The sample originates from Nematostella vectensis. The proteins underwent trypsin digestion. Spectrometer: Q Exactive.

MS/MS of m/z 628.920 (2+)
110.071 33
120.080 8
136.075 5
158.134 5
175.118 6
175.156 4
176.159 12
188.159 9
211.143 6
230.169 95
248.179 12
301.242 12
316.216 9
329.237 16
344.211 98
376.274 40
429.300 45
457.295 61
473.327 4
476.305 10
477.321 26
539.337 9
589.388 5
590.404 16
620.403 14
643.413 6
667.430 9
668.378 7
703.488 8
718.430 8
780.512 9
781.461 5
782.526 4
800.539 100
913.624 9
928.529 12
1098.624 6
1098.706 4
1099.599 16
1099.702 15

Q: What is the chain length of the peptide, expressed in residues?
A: It has 7 residues.

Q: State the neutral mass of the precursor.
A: 1255.825 Da; that is (m/z − 1.00728) times 2.

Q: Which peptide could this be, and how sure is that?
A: [+229.1629]-NIPLLTK[+229.1629] - very strong, 99%

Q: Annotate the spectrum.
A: 376.274: y1 +K[+229.1629] | 477.321: y2 +T | 590.404: y3 +L | 703.488: y4 +L | 800.539: y5 +P | 913.624: y6 +I | 344.211: b1 +[+229.1629]-N | 457.295: b2 +I | 667.430: b4 +PL | 780.512: b5 +L | 782.526: y5-H2O | 316.216: a1 | 429.300: a2 | 620.403: precursor-NH3++ | 211.143: internal-IP | 230.169: intact tag

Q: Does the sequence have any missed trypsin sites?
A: No, none.

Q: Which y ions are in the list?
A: y1, y2, y3, y4, y5 and y6.

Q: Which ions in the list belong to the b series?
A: b1, b2, b4 and b5.